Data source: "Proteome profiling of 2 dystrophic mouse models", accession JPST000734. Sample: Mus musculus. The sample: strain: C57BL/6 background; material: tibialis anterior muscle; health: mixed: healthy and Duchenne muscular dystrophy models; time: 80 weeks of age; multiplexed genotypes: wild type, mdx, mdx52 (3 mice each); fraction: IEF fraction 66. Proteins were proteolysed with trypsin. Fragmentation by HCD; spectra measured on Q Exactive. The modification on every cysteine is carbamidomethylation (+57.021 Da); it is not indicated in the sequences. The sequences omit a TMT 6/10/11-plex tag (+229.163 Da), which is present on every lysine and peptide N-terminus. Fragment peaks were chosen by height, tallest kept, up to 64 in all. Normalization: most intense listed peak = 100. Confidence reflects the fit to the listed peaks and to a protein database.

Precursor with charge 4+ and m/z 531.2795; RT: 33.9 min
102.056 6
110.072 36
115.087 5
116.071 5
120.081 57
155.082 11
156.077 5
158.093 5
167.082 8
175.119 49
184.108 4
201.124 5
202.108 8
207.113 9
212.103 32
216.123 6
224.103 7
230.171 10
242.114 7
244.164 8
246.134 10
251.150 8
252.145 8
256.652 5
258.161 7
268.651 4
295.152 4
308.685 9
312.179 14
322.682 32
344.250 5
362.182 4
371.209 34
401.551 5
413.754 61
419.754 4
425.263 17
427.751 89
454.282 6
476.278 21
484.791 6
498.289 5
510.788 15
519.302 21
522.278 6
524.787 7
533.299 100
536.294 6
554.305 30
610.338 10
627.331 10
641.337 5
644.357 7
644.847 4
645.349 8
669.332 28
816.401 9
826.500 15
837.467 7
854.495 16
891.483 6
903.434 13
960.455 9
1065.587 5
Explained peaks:
| m/z | ion |
|---|---|
| 175.119 | y(1) |
| 312.179 | y(2) |
| 425.263 | y(3) |
| 554.305 | y(4) |
| 669.332 | y(5) |
| 816.401 | y(6) |
| 903.434 | y(7) |
| 960.455 | y(8) |
| 258.161 | b(2)++ |
| 644.357 | b(3) |
| 322.682 | b(3)++ |
| 371.209 | b(4)++ |
| 854.495 | b(5) |
| 427.751 | b(5)++ |
| 476.278 | b(6)++ |
| 1065.587 | b(7) |
| 533.299 | b(7)++ |
| 610.338 | b(9)++ |
| 158.093 | y(1)-NH3 |
| 295.152 | y(2)-NH3 |
| 536.294 | y(4)-H2O |
| 268.651 | y(4)-H2O++ |
| 498.289 | b(2)-NH3 |
| 627.331 | b(3)-NH3 |
| 837.467 | b(5)-NH3 |
| 524.787 | b(7)-NH3++ |
| 644.847 | b(10)-H2O++ |
| 826.500 | a(5) |
| 155.082 | PG internal |
| 184.108 | PN-CO internal |
| 212.103 | PN internal |
| 224.103 | PGS-H2O internal |
| 242.114 | PGS internal |
| 251.150 | LH internal |
| 102.056 | immonium E |
| 110.072 | immonium H |
| 120.081 | immonium F |
| 230.171 | whole tag |
Assignment: REEPLPNPGSFDELHR, almost certain
Calculated monoisotopic mass: 2121.0806 Da
Precursor mass error: +3.9 ppm
Explained intensity: 75%
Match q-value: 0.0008
Protein match: Mitochondrial import receptor subunit TOM40B (Tomm40l, Q9CZR3)
Neutral mass: 2121.089 Da
Residues the ladder does not order: R1-E2